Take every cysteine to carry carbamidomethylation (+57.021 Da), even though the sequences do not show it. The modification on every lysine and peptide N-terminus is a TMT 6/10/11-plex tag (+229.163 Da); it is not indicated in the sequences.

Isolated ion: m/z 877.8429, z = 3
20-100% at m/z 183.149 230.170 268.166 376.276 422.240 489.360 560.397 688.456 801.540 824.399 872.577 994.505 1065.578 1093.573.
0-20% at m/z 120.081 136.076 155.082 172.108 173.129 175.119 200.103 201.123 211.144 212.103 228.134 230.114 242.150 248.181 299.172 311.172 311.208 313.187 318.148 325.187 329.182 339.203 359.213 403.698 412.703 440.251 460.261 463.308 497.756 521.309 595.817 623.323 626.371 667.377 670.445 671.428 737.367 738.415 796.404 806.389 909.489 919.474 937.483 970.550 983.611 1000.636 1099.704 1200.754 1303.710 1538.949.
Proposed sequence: ETYNSLGVPIGATVQAIQAIK - secure, 99%
Precursor mass error: +0.7 ppm | Matched intensity: 88% | Bond coverage: 18 of 20 | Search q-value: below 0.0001 | Protein match: Allophycocyanin beta chain (apcB, P06113) | Location: 114-134 | Species: Synechococcus sp. | Measured neutral mass: 2630.507 Da
Matched peaks:
136.076: Y immonium
172.108: int(QA-CO)
173.129: int(SL-CO)
183.149: int(PI-CO)
200.103: int(QA)
201.123: int(SL)
211.144: int(PI)
212.103: int(GAT-H2O)
228.134: int(VQ)
230.114: int(GAT)
230.170: tag ion
242.150: int(IQ)
268.166: int(PIG)
299.172: int(VQA)
311.172: int(TVQ-H2O)
313.187: int(QAI)
329.182: int(TVQ)
339.203: int(PIGA)
359.213: b1
376.276: y1
440.251: int(PIGAT)
460.261: b2
489.360: y2
560.397: y3
623.323: b3
670.445: y4-H2O
671.428: y4-NH3
688.456: y4
737.367: b4
796.404: a5
801.540: y5
806.389: b5-H2O
824.399: b5
872.577: y6
909.489: a6
919.474: b6-H2O
937.483: b6
983.611: y7-NH3
994.505: b7
1000.636: y7
1065.578: a8
1093.573: b8
1099.704: y8
1200.754: y9
1303.710: b10
1538.949: y13

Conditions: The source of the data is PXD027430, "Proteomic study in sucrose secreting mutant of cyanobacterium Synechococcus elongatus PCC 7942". The sample derives from Synechococcus elongatus PCC 7942 = FACHB-805. Proteomic analysis of a Synechococcus elongatus PCC 7942 strain engineered for inducible sucrose secretion, to see how sucrose export changes the proteome. Samples were TMT-labelled and pooled, so the single run holds several conditions mixed together. Protein pellets digested with trypsin in ammonium bicarbonate/trifluoroethanol after TCEP/iodoacetamide; C18 StageTip cleanup; TMT labelling, pooled, SepPak cleanup; nanoLC C18 125 min gradient; Q Exactive HF-X, top-10 HCD. Conditions of this sample: strain: PCC 7942. The proteins underwent trypsin digestion.